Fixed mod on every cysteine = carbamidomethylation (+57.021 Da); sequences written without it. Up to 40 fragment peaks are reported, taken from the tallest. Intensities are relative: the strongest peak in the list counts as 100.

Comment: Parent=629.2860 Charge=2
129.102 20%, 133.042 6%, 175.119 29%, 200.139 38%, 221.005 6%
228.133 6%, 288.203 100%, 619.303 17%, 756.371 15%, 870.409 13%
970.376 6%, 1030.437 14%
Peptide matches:
1. NLCNHSEDIR	99%
Elemental formula: C49H80N18O19S; Theoretical neutral mass: 1256.5568 Da; Observed mass: 1256.557 Da; Order taken from the database: N1-L2, S6-D8
Interpreted peaks:
- 133.04: Imm-C(cam)
- 175.12: y1
- 200.14: a2
- 228.13: b2
- 288.20: y2
- 619.30: y5
- 756.37: y6
- 870.41: y7
- 970.38: b8
- 1030.44: y8

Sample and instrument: The biological source of the sample is Arabidopsis thaliana. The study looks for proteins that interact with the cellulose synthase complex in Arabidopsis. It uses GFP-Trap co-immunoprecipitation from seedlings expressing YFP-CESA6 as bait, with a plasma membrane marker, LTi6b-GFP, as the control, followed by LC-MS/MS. Sample conditions: material: seedlings; genotype: expressing LTi6b-GFP; treatment: control bait LTi6b-GFP; time: 10 days old; extract: GFP-Trap immunoprecipitation, on-bead trypsin digest. The proteins had been digested by trypsin. Which instrument and fragmentation? Q Exactive and HCD.